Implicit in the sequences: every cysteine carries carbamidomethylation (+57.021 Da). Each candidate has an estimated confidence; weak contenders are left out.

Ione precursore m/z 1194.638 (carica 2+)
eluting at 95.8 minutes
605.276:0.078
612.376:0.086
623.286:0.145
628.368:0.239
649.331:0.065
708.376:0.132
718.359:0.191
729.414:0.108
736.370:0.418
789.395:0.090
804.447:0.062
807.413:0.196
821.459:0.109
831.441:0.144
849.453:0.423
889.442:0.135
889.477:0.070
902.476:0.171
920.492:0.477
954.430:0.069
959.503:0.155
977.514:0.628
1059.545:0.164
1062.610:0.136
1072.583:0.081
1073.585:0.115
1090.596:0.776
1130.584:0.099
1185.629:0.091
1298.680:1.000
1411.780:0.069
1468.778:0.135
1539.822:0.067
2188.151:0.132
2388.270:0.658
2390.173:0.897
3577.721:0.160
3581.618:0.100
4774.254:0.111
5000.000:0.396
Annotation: 628.37 y6; 729.41 y7; 889.44 y8; 1059.55 y10; 1130.58 y11; 1298.68 y13; 1468.78 y15; 1539.82 y16; 2188.15 y22; 623.29 b6; 736.37 b7; 849.45 b8; 920.49 b9; 977.51 b10; 1090.60 b11; 605.28 b6-H2O; 718.36 b7-H2O; 831.44 b8-H2O; 902.48 b9-H2O; 959.50 b10-H2O; 1072.58 b11-H2O; 708.38 a7; 821.46 a8; 1185.63 precursor-H2O++; 2388.27 precursor
Candidate sequences:
1. SLFMSGLLAGIPAAGLCTPADVVK | 0.99
PTMs: only the fixed ones | Formula: C107H178N26O31S2 | Calculated mass: 2387.2593 Da | Bond coverage: 12 of 23 | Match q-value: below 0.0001 | Measured neutral mass: 2387.261 Da

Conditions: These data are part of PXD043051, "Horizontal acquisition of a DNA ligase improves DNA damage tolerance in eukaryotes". This sample is of Adineta vaga origin. Sample conditions: material: whole animal soluble protein extract. Protease for the digest: trypsin. Data acquired on timsTOF Pro.